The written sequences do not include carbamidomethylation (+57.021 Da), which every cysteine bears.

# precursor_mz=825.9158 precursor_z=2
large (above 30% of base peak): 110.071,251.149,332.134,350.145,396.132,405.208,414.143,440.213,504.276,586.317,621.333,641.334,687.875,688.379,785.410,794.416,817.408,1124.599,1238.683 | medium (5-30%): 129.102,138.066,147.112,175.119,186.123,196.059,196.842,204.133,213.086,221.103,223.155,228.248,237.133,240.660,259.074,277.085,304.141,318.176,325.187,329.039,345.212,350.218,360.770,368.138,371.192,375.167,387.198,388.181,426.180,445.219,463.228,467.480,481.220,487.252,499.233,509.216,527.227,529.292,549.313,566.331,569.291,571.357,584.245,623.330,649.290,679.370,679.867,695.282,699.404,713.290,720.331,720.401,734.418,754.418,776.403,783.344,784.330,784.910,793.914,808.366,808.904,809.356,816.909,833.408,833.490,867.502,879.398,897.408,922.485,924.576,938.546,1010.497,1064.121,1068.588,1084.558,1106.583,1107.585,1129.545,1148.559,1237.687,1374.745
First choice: EM[Oxidation]HLGEAIIHVSNGK
Est. probability: 99%
Other possibilities: none found
PTMs: oxidation on M2
Precursor mass error: -1.5 ppm
Measured neutral mass: 1649.817 Da
Ions assigned: 1124.599 = y_11+, 405.208 = y_4+, 641.334 = y_6+, 110.071 = immonium H, 350.145 = b_3-CH4SO+, 414.143 = b_3+, 688.379 = y_13++ isotope, 396.132 = b_3-H2O+, 687.875 = y_13++, 504.276 = y_5+, 817.408 = parent-NH3++, 251.149 = internal-HL, 794.416 = parent-CH4SO++ isotope, 754.418 = y_7+, 816.909 = parent-H2O++, 223.155 = internal-HL-CO, 499.233 = a_4+, 793.914 = parent-CH4SO++, 1237.687 = y_12+, 318.176 = y_3+, 527.227 = b_4+, 204.133 = y_2+, 720.331 = b_7-CH4SO+, 867.502 = y_8+, 784.330 = b_7+, 388.181 = y_4-NH3+, 938.546 = y_9+, 1107.585 = y_11-NH3+, 237.133 = internal-HV, 509.216 = b_4-H2O+, 833.408 = b_8-CH4SO+, 897.408 = b_8+, 387.198 = y_4-H2O+, 213.086 = b_2-CH4SO+, 129.102 = y_1-H2O+, 277.085 = b_2+, 259.074 = b_2-H2O+, 1106.583 = y_11-H2O+, 1374.745 = y_13+, 649.290 = b_6-CH4SO+, 463.228 = b_4-CH4SO+, 879.398 = b_8-H2O+, 1010.497 = b_9+, 147.112 = y_1+, 584.245 = b_5+, 623.330 = y_6-H2O+, 713.290 = b_6+, 487.252 = y_5-NH3+, 695.282 = b_6-H2O+, 371.192 = internal-LGEA, 1129.545 = b_10-H2O+, 350.218 = internal-IHV, 186.123 = y_2-H2O+

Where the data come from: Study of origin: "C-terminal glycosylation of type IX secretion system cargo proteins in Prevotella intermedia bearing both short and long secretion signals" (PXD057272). Origin (species): Prevotella intermedia ATCC 25611 = DSM 20706. Experimental condition: strain: ATCC 25611; medium: brain-heart infusion and tryptic soy broth with hemin, vitamin K and cysteine; time: 24 h growth. Proteins were digested with trypsin. Note that the instrument was Orbitrap Fusion Lumos.